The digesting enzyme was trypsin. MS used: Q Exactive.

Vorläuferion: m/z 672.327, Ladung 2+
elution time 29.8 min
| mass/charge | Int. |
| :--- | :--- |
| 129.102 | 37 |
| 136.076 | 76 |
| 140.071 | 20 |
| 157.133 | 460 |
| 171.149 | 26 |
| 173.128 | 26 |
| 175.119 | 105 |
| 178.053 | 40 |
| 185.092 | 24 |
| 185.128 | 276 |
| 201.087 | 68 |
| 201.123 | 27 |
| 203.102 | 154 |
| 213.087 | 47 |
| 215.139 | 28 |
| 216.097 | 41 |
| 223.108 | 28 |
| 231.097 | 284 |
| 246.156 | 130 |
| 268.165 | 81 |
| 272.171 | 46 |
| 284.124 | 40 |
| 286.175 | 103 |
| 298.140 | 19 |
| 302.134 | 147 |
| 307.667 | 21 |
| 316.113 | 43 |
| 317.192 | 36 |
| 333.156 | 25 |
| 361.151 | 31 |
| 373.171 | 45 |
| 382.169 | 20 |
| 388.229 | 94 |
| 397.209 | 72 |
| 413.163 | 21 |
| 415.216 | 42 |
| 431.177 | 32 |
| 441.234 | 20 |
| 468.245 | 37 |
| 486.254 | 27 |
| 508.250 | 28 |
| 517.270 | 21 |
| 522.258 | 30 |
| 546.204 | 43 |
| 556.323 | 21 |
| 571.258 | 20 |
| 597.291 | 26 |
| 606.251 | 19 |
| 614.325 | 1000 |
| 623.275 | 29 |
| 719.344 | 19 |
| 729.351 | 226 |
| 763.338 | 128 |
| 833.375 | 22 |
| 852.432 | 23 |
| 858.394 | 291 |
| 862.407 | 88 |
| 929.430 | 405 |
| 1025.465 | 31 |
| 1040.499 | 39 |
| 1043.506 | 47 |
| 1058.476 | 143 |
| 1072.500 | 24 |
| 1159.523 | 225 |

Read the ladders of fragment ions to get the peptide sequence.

The precursor appears at m/z 672.327 with charge 2+; its neutral mass is 1342.639 Da.

y ladder, read from the C-terminal end, beginning with water plus a proton (19.018):
y1 175.119: +156.101 = R
y2 246.156: +71.037 = A
y3 317.192: +71.036 = A
y4 388.229: +71.037 = A
y5 517.270: +129.041 = E
y6 614.325: +97.055 = P
y7 729.351: +115.026 = D
y8 858.394: +129.043 = E
y9 929.430: +71.036 = A
y10 1058.476: +129.046 = E
y11 1159.523: +101.047 = T
From the end of the y ladder to the whole peptide (MH+): 184.12 = a gap consistent with A + L/I

b series from the N-terminal end, starting value H+ (1.007):
b2 185.128: +184.121 = a gap consistent with A + L/I
b3 286.175: +101.047 = T
b4 415.216: +129.041 = E
b5 486.254: +71.038 = A

The steps fix [184.121 Da]TEAEDPEAAAR, where a mass stands for residues that they leave open.

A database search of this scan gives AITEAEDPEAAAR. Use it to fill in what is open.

184.121 = AI (calculated 184.121)
Calculated mass 1342.636 Da; observed 1342.639 Da.

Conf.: almost certain
Peak annotations:
614.33	y6
157.13	a2
929.43	y9
858.39	y8
231.10	int(TE)
185.13	b2
729.35	y7
1159.52	y11
203.10	int(TE-CO)
302.13	int(TEA)
1058.48	y10
246.16	y2
175.12	y1
286.18	b3
388.23	y4
268.17	b3-H2O
397.21	b4-H2O
201.09	int(EA)
213.09	int(DP)
316.11	int(AED)
415.22	b4
284.12	int(TEA-H2O)
468.25	b5-H2O
317.19	y3
431.18	int(TEAE)
215.14	int(IT)
486.25	b5
597.29	b6-H2O
185.09	int(DP-CO)
307.67	y6^2+
517.27	y5
413.16	int(AEDP)
571.26	y11-H2O^2+
298.14	int(PEA)